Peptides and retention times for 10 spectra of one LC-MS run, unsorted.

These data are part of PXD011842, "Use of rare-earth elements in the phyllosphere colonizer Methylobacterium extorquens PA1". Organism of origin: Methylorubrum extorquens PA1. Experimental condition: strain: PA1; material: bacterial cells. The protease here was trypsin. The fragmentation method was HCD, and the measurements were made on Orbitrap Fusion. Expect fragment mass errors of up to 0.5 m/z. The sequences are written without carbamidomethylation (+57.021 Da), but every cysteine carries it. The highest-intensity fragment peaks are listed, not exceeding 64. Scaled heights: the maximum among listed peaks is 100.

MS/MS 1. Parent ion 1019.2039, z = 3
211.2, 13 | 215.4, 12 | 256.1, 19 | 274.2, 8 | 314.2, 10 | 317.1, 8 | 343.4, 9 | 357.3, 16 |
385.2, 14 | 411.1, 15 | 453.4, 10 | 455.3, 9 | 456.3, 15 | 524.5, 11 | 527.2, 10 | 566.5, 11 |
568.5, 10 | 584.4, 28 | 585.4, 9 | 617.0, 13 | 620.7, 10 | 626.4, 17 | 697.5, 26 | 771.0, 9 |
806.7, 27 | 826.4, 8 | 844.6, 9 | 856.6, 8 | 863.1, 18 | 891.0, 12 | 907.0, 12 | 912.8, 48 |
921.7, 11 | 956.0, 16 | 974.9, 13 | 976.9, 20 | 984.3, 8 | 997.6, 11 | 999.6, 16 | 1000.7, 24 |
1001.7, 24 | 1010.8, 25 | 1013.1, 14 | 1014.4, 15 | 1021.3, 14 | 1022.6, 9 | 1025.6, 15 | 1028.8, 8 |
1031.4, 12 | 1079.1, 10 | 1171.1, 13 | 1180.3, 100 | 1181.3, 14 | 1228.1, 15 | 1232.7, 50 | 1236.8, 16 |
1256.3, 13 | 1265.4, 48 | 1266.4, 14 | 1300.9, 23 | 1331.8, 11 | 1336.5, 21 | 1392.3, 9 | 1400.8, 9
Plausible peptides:
1. AALEAAGLPVLHTETHIVPLMVGDAELCK - 99%
Fragment annotation: 256.1 is b3, 357.3 is a4, 385.2 is b4, 456.3 is b5, 527.2 is b6, 568.5 is y10²⁺, 584.4 is b7, 585.4 is b7+i, 617.0 is y11²⁺, 697.5 is b8, 806.7 is b16²⁺, 863.1 is b17²⁺, 912.8 is b18²⁺, 1022.6 is y9, 1025.6 is y18²⁺, 1180.3 is y21²⁺, 1232.7 is y11, 1236.8 is y22²⁺, 1265.4 is y23²⁺, 1300.9 is y24²⁺, 1331.8 is y12, 1336.5 is y25²⁺, 1400.8 is y26²⁺
tR = 86.4 min

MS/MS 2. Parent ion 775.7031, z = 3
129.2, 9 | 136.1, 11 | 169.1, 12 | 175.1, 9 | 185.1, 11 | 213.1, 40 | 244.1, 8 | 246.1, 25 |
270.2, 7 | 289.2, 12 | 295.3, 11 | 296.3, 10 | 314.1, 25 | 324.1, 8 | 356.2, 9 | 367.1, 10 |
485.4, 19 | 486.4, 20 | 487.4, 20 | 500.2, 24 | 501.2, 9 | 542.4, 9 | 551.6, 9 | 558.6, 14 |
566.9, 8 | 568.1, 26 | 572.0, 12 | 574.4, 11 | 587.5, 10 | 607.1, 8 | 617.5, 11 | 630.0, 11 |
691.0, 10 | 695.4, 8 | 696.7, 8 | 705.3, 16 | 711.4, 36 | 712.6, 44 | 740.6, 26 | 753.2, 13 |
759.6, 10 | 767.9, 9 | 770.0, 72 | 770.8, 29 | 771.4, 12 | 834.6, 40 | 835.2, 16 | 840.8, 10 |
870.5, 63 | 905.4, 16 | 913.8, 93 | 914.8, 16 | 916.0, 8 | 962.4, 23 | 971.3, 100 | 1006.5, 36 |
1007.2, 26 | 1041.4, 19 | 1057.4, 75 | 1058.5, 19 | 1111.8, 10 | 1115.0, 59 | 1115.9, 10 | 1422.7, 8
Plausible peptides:
1. PDTADSASTVMDRPVAHQAEAR - 99%
Fragment annotation: 175.1 is y1, 185.1 is a2, 213.1 is b2, 246.1 is y2, 314.1 is b3, 356.2 is y6²⁺, 367.1 is b4-H2O, 500.2 is b5, 501.2 is b5+i, 568.1 is y10²⁺, 587.5 is b12-H2O²⁺, 691.0 is y12²⁺, 705.3 is y20³⁺, 711.4 is y6, 740.6 is y13²⁺, 770.0 is p-H2O³⁺, 834.6 is y15²⁺, 913.8 is y17²⁺, 971.3 is y18²⁺, 1006.5 is y19²⁺, 1057.4 is y20²⁺, 1115.0 is y21²⁺
tR = 31.3 min

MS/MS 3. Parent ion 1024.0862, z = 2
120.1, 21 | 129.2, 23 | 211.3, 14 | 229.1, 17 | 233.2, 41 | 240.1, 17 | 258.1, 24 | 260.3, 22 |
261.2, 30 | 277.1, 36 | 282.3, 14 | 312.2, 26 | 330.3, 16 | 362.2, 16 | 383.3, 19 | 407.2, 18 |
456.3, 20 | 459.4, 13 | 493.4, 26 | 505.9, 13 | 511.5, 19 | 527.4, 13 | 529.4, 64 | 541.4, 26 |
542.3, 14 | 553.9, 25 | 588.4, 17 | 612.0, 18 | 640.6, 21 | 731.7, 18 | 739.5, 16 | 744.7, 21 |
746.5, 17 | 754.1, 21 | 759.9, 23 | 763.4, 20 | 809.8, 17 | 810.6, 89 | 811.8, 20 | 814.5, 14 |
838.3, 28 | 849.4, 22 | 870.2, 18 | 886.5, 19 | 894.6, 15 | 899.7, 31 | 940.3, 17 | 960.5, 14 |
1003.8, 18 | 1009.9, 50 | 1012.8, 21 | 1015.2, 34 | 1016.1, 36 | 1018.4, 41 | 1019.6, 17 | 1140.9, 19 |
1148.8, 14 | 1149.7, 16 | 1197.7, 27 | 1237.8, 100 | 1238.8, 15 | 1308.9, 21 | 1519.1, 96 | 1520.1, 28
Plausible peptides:
1. KEEAAPLAPQLPFNPALLK - 99%
Fragment annotation: 120.1 is F immonium, 129.2 is y1-H2O, 260.3 is y2, 511.5 is b5-H2O, 529.4 is b5, 541.4 is y5, 739.5 is b7, 754.1 is b14²⁺, 810.6 is b8, 838.3 is b16²⁺, 894.6 is b17²⁺, 899.7 is y8, 1012.8 is y9, 1015.2 is p-H2O²⁺, 1140.9 is y10, 1148.8 is b11, 1237.8 is y11, 1238.8 is y11+i, 1308.9 is y12, 1519.1 is y14, 1520.1 is y14+i
tR = 81.7 min

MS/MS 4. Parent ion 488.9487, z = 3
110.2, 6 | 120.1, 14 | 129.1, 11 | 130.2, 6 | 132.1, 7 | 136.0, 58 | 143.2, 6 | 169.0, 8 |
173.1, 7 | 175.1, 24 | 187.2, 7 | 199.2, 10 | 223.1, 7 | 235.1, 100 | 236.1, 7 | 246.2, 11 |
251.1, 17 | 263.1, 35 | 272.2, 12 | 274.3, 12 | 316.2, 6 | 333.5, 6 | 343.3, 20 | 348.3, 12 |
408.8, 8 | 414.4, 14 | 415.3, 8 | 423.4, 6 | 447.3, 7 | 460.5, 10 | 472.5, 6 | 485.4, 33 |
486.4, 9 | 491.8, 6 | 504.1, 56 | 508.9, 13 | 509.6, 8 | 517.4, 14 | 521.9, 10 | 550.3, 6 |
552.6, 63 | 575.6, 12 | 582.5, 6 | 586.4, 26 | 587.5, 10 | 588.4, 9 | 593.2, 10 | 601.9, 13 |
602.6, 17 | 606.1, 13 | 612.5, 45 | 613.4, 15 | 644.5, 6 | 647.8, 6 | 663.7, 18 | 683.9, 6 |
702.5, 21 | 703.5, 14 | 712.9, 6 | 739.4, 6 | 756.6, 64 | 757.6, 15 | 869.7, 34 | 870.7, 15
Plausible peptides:
1. VYVPHLGITAAPAR - 99%
Fragment annotation: 110.2 is H immonium, 136.0 is Y immonium, 175.1 is y1, 235.1 is a2, 246.2 is y2, 263.1 is b2, 343.3 is y3, 414.4 is y4, 485.4 is y5, 486.4 is y5+i, 504.1 is y10²⁺, 517.4 is b10-H2O²⁺, 552.6 is y11²⁺, 586.4 is y6, 587.5 is y6+i, 756.6 is y8, 757.6 is y8+i, 869.7 is y9, 870.7 is y9+i
tR = 54.1 min

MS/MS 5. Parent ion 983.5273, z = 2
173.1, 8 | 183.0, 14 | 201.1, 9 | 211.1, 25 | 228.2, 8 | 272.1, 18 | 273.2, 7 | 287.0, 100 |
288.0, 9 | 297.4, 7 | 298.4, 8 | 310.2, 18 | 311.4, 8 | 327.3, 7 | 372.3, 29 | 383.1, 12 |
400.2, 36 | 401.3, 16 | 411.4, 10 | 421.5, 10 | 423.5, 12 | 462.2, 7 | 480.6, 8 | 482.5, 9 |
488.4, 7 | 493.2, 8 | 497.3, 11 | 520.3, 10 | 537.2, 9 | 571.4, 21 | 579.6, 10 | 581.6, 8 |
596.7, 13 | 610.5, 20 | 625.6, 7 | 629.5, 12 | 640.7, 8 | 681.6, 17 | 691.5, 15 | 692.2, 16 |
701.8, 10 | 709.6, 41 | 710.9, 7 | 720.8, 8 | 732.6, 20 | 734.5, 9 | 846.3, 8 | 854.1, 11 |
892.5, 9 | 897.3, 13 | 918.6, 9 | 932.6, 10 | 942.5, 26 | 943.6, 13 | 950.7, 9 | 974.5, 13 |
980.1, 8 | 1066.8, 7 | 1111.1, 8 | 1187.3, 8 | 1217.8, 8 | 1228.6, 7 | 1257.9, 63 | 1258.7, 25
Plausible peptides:
1. TANLPLVPSMPLPPSFER - 99%
Fragment annotation: 173.1 is b2, 287.0 is b3, 372.3 is a4, 400.2 is b4, 480.6 is b5-NH3, 497.3 is b5, 520.3 is y4-H2O, 610.5 is b6, 629.5 is y11²⁺, 681.6 is a7, 691.5 is b7-H2O, 709.6 is b7, 732.6 is y6, 942.5 is y8, 943.6 is y8+i, 974.5 is p-H2O²⁺, 1217.8 is b12-NH3, 1257.9 is y11, 1258.7 is y11+i
tR = 97.3 min

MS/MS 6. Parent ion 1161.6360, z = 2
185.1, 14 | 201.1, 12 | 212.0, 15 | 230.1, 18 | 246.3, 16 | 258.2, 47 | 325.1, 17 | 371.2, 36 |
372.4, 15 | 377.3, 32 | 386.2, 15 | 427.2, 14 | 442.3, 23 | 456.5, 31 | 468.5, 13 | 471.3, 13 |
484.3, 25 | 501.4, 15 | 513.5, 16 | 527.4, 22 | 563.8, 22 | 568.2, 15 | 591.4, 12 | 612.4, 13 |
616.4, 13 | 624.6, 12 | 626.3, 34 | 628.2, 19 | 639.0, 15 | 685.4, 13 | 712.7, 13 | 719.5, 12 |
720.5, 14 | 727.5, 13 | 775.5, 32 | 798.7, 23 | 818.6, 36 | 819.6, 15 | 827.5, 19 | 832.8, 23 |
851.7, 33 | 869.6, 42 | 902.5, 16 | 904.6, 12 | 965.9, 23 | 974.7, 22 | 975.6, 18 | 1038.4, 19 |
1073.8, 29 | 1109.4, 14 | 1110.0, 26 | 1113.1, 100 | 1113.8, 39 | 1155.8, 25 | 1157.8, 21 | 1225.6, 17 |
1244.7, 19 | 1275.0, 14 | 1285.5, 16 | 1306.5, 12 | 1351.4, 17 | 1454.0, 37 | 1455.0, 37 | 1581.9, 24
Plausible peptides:
1. GEALLAADGAPIGIVGVVQDVTTR - 99%
Fragment annotation: 230.1 is a3, 258.2 is b3, 371.2 is b4, 377.3 is y3, 456.5 is a5, 484.3 is b5, 527.4 is a6, 591.4 is y5, 626.3 is b7, 719.5 is y6, 727.5 is y14²⁺, 798.7 is b9, 818.6 is y7, 819.6 is y7+i, 851.7 is b10-H2O, 869.6 is b10, 974.7 is y9, 1073.8 is y10, 1454.0 is y14, 1455.0 is y14+i, 1581.9 is y16
tR = 103.0 min

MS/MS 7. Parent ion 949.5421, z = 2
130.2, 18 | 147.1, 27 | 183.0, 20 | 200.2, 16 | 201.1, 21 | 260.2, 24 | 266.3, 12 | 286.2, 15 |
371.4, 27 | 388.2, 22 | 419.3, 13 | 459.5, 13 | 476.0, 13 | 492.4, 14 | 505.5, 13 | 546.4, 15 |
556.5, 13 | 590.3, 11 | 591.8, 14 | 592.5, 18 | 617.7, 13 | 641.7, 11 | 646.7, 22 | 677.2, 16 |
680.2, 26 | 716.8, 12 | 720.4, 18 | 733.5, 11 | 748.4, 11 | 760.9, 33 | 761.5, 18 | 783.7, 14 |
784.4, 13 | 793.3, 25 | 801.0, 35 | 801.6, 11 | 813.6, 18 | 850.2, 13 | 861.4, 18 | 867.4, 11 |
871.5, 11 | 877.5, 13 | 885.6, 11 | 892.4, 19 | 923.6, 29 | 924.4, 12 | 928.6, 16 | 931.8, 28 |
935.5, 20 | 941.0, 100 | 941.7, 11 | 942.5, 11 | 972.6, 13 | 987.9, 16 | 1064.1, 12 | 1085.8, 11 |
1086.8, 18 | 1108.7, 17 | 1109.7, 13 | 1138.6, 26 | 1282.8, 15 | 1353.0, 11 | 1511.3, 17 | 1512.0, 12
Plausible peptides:
1. EAIPIRYELPVASAQIK - 99%
Fragment annotation: 130.2 is y1-NH3, 147.1 is y1, 183.0 is b2-H2O, 201.1 is b2, 260.2 is y2, 286.2 is a3, 388.2 is y3, 459.5 is y4, 546.4 is y5, 680.2 is b6, 793.3 is y14²⁺, 813.6 is y8, 941.0 is p-H2O²⁺, 972.6 is b8, 1085.8 is b9
tR = 69.4 min

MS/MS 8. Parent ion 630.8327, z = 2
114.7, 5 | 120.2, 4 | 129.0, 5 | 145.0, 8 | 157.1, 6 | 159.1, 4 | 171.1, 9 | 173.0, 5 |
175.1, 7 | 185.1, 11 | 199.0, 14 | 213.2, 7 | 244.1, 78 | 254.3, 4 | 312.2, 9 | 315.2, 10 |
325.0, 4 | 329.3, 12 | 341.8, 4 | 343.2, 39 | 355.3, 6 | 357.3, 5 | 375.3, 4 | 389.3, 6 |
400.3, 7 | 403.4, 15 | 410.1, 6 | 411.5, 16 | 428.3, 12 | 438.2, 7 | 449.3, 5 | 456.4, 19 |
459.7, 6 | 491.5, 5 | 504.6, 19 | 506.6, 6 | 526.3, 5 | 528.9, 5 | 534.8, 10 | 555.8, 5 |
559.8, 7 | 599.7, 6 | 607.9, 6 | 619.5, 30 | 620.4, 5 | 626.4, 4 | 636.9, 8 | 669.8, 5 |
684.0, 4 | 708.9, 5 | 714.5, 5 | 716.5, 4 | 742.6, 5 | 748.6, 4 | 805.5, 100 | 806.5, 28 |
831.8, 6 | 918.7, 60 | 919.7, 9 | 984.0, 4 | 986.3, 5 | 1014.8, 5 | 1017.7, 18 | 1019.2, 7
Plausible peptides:
1. SGVVLWDDTIR - 99%
Fragment annotation: 145.0 is b2, 159.1 is W immonium, 175.1 is y1, 244.1 is b3, 315.2 is a4, 343.2 is b4, 389.3 is y3, 403.4 is y6²⁺, 438.2 is b5-H2O, 456.4 is b5, 504.6 is y4, 619.5 is y5, 620.4 is y5+i, 805.5 is y6, 806.5 is y6+i, 918.7 is y7, 919.7 is y7+i, 1017.7 is y8
tR = 70.6 min

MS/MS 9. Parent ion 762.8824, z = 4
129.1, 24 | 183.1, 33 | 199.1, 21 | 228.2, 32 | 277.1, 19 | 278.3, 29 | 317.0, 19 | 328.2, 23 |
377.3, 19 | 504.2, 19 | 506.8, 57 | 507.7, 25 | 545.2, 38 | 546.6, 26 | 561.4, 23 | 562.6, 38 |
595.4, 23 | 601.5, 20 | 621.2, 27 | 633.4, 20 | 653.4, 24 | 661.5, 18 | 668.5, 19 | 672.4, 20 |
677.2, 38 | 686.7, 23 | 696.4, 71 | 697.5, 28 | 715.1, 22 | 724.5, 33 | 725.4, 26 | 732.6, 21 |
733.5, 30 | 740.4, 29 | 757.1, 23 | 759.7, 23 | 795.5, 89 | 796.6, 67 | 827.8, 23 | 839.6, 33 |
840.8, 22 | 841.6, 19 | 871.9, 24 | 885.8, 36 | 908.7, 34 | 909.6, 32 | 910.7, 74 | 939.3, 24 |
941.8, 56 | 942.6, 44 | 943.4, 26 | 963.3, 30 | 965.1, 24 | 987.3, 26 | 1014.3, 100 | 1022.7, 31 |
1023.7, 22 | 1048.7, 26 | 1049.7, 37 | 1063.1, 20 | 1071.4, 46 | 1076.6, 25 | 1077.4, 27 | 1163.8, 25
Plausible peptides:
1. KYESGMVLNPITIHPDETLADAFEVMK - 99%
Fragment annotation: 278.3 is y2, 377.3 is y3, 561.4 is b15³⁺, 653.4 is y5, 668.5 is a6, 696.4 is b6, 697.5 is b6+i, 715.1 is b13-H2O²⁺, 724.5 is y6, 733.5 is y13²⁺, 795.5 is b7, 839.6 is y7, 908.7 is b8, 910.7 is y8, 963.3 is b17²⁺, 1014.3 is y18²⁺, 1022.7 is b9, 1023.7 is y9, 1071.4 is y19²⁺
tR = 93.7 min

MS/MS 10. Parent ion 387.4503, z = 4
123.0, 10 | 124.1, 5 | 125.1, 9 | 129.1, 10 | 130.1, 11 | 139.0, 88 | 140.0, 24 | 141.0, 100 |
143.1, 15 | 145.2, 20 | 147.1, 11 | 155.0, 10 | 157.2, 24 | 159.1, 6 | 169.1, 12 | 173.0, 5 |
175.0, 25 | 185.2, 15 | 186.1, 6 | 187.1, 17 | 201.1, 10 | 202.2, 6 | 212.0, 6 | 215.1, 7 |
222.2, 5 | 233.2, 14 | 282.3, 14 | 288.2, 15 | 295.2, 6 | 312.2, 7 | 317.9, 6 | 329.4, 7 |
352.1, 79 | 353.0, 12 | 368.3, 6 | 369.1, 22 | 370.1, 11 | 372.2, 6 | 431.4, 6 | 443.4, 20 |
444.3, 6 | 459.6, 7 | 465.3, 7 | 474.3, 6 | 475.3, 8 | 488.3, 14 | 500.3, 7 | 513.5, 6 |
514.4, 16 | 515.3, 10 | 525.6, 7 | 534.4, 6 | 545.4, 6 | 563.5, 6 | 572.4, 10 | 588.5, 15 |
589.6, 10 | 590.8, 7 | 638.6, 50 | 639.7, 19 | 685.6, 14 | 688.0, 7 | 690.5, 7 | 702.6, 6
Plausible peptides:
1. TAVGDRYVLEHMR - 99%
Fragment annotation: 145.2 is a2, 157.2 is y1-H2O, 329.4 is b4, 443.4 is y3, 474.3 is y7²⁺, 488.3 is b9²⁺, 572.4 is y4, 638.6 is y10²⁺, 685.6 is y5, 688.0 is y11²⁺
tR = 36.6 min